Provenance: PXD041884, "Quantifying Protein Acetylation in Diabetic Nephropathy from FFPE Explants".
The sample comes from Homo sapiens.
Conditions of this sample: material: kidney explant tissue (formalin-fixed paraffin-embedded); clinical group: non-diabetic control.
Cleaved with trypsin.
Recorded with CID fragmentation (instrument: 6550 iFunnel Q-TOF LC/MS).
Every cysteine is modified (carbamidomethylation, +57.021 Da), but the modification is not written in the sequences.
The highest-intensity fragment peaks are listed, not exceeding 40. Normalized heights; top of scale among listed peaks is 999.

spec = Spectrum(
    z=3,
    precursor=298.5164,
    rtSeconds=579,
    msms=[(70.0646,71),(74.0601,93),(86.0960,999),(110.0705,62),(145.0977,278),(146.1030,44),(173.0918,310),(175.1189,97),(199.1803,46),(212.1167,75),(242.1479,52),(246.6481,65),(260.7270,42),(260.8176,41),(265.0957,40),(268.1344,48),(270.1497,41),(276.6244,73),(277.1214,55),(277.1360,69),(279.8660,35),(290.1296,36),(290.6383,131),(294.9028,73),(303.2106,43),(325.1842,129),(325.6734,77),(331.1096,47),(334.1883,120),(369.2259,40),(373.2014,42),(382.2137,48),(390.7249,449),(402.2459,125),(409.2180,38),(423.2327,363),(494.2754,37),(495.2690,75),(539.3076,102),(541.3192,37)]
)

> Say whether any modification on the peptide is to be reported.
No reportable modification.

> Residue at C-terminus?
Arginine, R.

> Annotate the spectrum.
imm. L/I = 86.0960 | imm. H = 110.0705 | y1 = 175.1189 | a2 = 199.1803 | LQ internal = 242.1479 | b4++ = 246.6481 | y5-NH3++ = 325.6734 | y5++ = 334.1883 | y6-NH3++ = 382.2137 | y6++ = 390.7249 | y3 = 402.2459 | y4 = 539.3076

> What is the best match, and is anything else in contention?
  ILQHVQR - 0.98

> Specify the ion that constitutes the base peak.
m/z 86.0960 represents imm. L/I, namely the immonium ion of leucine or isoleucine.